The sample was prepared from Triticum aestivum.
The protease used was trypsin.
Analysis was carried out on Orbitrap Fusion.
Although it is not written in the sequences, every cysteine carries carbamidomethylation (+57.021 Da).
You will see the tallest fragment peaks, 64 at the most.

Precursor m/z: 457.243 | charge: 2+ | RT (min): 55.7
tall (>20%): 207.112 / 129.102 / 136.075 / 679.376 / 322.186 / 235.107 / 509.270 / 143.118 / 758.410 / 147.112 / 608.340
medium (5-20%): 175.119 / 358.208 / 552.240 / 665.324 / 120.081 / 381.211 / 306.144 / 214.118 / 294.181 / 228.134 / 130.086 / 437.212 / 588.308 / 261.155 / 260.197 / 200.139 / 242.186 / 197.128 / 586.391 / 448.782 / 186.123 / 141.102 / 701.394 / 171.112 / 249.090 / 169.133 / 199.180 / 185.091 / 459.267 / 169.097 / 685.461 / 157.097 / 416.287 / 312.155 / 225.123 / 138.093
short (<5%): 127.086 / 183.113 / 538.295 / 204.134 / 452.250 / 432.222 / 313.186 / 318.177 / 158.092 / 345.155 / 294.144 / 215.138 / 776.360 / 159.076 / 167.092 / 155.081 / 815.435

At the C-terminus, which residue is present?
Residue: lysine (K).

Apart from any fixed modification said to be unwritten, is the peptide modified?
No, there is none to report.

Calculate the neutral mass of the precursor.
Result 912.471 Da; calc: (m/z − 1.00728) × 2.

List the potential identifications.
{"AYAVGASFK": "99%"}

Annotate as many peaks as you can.
- imm(F), 120.081
- y1-H2O, 129.102
- y1-NH3, 130.086
- imm(Y), 136.075
- AV-CO internal, 143.118
- y1, 147.112
- VG internal, 157.097
- AS internal, 159.076
- AV internal, 171.112
- a2, 207.112
- AVG internal, 228.134
- b2, 235.107
- y2, 294.181
- b3, 306.144
- y3, 381.211
- y4, 452.250
- y5, 509.270
- y6, 608.340
- y7, 679.376

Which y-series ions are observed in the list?
y1, y2, y3, y4, y5, y6 and y7.